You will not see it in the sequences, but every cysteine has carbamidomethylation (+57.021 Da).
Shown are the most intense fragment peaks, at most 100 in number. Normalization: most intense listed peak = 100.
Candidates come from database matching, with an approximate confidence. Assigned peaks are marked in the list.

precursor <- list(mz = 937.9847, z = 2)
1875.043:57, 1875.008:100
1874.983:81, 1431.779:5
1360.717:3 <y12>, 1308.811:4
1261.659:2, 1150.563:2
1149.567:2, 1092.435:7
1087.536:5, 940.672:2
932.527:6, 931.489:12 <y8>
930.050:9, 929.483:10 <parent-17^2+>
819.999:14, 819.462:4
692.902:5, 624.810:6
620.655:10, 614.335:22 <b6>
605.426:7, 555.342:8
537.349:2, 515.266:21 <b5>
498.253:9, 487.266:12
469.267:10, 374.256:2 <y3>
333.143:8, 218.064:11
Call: CGILAVLGCIDNSQAKR
Confidence in the match: high
Next best: n/a
Modifications: only the fixed ones | Chemical formula: C77H135N25O25S2 | Theoretical neutral mass: 1873.9502 Da | Precursor error: +2.5 ppm | Intensity explained: 15% | Bond coverage: 4 of 16 | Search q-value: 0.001 | Residues whose order the peaks leave open: C1-A5, L7-C9, I10-Q14, A15-R17

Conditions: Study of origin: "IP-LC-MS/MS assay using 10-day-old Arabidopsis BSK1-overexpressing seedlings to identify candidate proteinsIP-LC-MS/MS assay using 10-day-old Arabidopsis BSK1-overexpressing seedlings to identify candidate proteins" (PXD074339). Species of origin: Arabidopsis thaliana. Seedling proteins extracted in sucrose/Tris buffer, anti-GFP magnetic bead immunoprecipitation, DTT reduction, iodoacetamide alkylation, trypsin digestion; Easy-nLC 1200 coupled to timsTOF Pro LC-MS/MS. Recorded for this sample: material: seedlings; time: 10 days; extract: anti-GFP immunoprecipitation. Proteolytic enzyme: trypsin. Recorded with CID fragmentation (instrument: timsTOF Pro).